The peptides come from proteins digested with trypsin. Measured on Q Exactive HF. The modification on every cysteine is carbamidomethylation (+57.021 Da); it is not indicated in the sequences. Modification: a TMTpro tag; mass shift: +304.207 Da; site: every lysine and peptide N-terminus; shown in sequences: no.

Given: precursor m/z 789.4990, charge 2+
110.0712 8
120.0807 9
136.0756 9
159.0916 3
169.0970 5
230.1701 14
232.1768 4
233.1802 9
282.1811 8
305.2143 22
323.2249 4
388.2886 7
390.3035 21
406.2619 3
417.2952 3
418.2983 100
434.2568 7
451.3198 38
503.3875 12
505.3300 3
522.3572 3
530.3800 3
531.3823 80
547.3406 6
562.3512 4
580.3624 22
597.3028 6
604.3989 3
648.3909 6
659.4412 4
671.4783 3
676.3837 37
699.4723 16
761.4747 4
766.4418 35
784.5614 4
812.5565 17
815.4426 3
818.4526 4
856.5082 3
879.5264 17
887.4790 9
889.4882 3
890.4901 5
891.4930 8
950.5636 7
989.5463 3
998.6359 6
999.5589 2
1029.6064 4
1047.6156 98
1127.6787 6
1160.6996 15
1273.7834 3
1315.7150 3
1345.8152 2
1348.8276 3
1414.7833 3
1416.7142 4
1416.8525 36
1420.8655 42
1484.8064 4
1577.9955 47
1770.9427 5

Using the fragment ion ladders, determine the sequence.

Precursor m/z 789.4990, charge 2+, neutral mass 1576.983 Da.

y ions, from the C-terminus, starting at water plus a proton (19.018):
y1 451.3198: +432.3020 = K(+304.21)
y2 580.3624: +129.0426 = E
y3 766.4418: +186.0794 = W
y4 879.5264: +113.0846 = L/I
y5 950.5636: +71.0372 = A
y6 1047.6156: +97.0520 = P
y7 1160.6996: +113.0840 = L/I
Gap from the last y ion to MH+: 417.29 = L/I with the terminal +304.21

Reading from the N-terminal end, the b series starts at a proton (1.007):
b1 418.2983: +417.2910 = L/I with the terminal +304.21
b2 531.3823: +113.0840 = L/I
b4 699.4723: +168.0900 = a gap consistent with A + P
b5 812.5565: +113.0842 = L/I
b6 998.6359: +186.0794 = W
b7 1127.6787: +129.0428 = E
Interval from the last b ion to the full peptide (MH+ less H2O): 432.30 = K(+304.21)

LIPALWEK, calculated mass 1576.984 Da, is the peptide that was matched. Telling L from I takes more than these masses.

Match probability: 99%
Fragment annotation:
  159.0916 imm(W)
  169.0970 int(PA)
  282.1811 int(IPA)
  305.2143 tag ion
  390.3035 a1
  418.2983 b1
  451.3198 y1
  503.3875 a2
  531.3823 b2
  562.3512 y2-18
  580.3624 y2
  597.3028 int(PALWE)
  671.4783 a4
  699.4723 b4
  766.4418 y3
  784.5614 a5
  812.5565 b5
  879.5264 y4
  950.5636 y5
  998.6359 b6
  1029.6064 y6-18
  1047.6156 y6
  1127.6787 b7
  1160.6996 y7
  1577.9955 p